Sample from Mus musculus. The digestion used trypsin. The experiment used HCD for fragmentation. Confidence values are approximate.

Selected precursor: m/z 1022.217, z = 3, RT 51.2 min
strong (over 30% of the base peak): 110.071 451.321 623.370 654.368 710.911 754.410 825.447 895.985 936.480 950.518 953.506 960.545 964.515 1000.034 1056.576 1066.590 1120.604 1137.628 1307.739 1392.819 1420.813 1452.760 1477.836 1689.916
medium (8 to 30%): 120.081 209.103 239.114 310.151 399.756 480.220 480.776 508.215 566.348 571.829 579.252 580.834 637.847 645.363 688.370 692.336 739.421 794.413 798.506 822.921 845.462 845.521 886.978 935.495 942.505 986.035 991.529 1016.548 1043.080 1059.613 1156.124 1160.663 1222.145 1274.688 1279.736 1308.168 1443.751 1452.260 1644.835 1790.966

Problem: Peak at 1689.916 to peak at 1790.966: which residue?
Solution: The interval measures 101.050 and matches threonine (T), residue mass 101.048.

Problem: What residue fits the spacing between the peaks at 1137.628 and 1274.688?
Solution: The match is histidine (H): gap 137.060, residue mass 137.059.

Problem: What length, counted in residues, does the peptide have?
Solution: 23 residues.

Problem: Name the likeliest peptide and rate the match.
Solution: [TMTpro]-RLAAEDVTFIGPDTHAIQAMGDK[TMTpro] - 99%

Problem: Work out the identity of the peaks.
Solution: [(451.321, "y1 +K[TMTpro]"), (566.348, "y2 +D"), (623.370, "y3 +G"), (754.410, "y4 +M"), (825.447, "y5 +A"), (953.506, "y6 +Q"), (1066.590, "y7 +I"), (1137.628, "y8 +A"), (1274.688, "y9 +H"), (637.847, "y9 2+"), (688.370, "y10 2+ +T"), (794.413, "y12 2+ +PD"), (1644.835, "y13 +G"), (822.921, "y13 2+"), (845.521, "b5"), (960.545, "b6 +D"), (480.776, "b6 2+"), (1059.613, "b7 +V"), (1160.663, "b8 +T"), (580.834, "b8 2+"), (1307.739, "b9 +F"), (654.368, "b9 2+"), (1420.813, "b10 +I"), (710.911, "b10 2+"), (1477.836, "b11 +G"), (739.421, "b11 2+"), (1689.916, "b13 +PD"), (845.462, "b13 2+"), (1790.966, "b14 +T"), (895.985, "b14 2+"), (964.515, "b15 2+ +H"), (1000.034, "b16 2+ +A"), (1056.576, "b17 2+ +I"), (1120.604, "b18 2+ +Q"), (1156.124, "b19 2+ +A"), (935.495, "y6-H2O"), (936.480, "y6-NH3"), (571.829, "b8-H2O 2+"), (645.363, "b9-H2O 2+"), (886.978, "b14-H2O 2+"), (991.529, "b16-NH3 2+"), (1279.736, "a9"), (1392.819, "a10"), (1016.548, "precursor-NH3 3+"), (209.103, "internal-HA"), (239.114, "internal-TH"), (310.151, "internal-THA"), (110.071, "immonium H"), (120.081, "immonium F")]

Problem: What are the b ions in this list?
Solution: b5, b6, b7, b8, b9, b10, b11, b13, b14, b15, b16, b17, b18 and b19.

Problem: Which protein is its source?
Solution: Propionyl-CoA carboxylase alpha chain, mitochondrial (Pcca, Q91ZA3), residues 151 to 173.